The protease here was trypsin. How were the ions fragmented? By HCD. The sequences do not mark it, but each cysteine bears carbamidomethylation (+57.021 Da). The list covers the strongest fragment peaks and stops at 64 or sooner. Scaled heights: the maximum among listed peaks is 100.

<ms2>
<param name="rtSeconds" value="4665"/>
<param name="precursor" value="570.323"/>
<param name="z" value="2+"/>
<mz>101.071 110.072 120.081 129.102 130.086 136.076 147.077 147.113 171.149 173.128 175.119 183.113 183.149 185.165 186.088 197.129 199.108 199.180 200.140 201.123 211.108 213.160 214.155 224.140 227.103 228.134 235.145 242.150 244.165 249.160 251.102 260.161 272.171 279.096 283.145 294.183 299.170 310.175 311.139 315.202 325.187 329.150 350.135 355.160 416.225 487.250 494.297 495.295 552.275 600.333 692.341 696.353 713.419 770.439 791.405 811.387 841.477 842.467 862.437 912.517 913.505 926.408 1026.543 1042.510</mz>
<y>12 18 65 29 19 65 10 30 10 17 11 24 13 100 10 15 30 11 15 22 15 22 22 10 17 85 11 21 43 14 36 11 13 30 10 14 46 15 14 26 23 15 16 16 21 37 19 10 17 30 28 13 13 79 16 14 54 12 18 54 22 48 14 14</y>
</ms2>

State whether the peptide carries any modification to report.
No, none.

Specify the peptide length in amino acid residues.
A total of 12 residues.

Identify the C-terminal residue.
Lysine, symbol K.

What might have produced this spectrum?
LNAAGLIGDAPK [high]

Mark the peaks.
y1: 147.113
y2: 244.165
y3: 315.202
y5: 487.250
y6: 600.333
y7: 713.419
y8: 770.439
y9: 841.477
y10: 912.517
b2: 228.134
b3: 299.170
y1-H2O: 129.102
y1-NH3: 130.086
b2-NH3: 211.108
a2: 200.140
internal AGL: 242.150